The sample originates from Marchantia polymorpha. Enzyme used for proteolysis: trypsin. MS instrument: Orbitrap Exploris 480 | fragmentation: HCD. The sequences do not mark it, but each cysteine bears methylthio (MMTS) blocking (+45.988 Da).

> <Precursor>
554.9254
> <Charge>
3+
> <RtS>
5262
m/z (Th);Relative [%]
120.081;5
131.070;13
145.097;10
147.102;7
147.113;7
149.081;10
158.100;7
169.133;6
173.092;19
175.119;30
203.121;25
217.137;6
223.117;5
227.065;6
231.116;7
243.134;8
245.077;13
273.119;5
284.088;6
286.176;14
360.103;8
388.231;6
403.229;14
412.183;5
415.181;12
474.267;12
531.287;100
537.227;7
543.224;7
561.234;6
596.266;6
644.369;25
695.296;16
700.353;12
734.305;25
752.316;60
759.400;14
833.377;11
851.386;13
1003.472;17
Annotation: y1 +R (175.119); y3 +LD (403.229); y4 +A (474.267); y5 +G (531.287); y6 +L (644.369); y7 +D (759.400); y9 +DE (1003.472); b2 +MV (231.116); b6 (561.234); y2-NH3 (273.119); b6-H2O (543.224); a2 (203.121); internal DE-H2O (227.065); internal DE (245.077); internal DED (360.103); internal EDLG (415.181)
Matches:
#1 MVGADSVDEDLGALDR (99%)
Modifications: none | Elemental formula: C67H111N19O28S | Mass error: -1.4 ppm | Share of listed intensity explained: 51% | Measured neutral mass: 1661.754 Da
Likely co-fragmented peptide: TAIIEGDIVGGTCVNR, 3+, precursor 555.27. Ions: b2 (173.092); b3 (286.176); y3 (388.231); y4 (537.227); y6 (695.296); b7 (700.353); y7 (752.316); y8 (851.386)